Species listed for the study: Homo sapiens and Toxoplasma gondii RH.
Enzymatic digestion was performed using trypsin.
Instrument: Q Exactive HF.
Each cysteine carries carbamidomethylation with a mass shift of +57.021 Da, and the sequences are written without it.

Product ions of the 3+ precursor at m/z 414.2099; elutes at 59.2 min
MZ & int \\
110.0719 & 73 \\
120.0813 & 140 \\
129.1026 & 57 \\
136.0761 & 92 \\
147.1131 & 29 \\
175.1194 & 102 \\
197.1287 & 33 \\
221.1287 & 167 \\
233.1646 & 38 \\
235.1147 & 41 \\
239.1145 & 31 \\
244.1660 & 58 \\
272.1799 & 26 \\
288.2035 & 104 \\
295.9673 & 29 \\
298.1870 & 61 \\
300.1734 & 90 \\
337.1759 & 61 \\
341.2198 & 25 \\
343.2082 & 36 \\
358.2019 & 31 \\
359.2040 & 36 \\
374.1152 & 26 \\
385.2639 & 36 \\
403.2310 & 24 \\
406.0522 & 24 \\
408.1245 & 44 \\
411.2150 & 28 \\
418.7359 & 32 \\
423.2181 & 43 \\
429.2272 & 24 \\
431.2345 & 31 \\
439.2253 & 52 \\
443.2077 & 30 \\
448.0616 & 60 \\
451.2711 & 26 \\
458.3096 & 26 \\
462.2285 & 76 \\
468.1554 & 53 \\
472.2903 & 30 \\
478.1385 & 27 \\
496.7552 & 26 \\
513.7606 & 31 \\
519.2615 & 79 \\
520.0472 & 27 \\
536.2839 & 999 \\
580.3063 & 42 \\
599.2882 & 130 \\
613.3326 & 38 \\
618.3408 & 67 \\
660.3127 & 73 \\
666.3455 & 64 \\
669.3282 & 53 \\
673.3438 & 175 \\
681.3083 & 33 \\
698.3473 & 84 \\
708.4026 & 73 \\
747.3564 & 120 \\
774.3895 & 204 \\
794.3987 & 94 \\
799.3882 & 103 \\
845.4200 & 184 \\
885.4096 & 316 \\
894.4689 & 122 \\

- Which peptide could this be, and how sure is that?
  1. TFFATHPTYR (99%)

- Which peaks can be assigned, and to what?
  imm. H 110.07, imm. F 120.08, imm. Y 136.08, y1 175.12, a2 221.13, internal TH 239.11, y5 2+ 337.18, y7 2+ 423.22, y3 439.23, y8 2+ 496.76, y4-NH3 519.26, y4 536.28, y5 673.34, y6 774.39, y7 845.42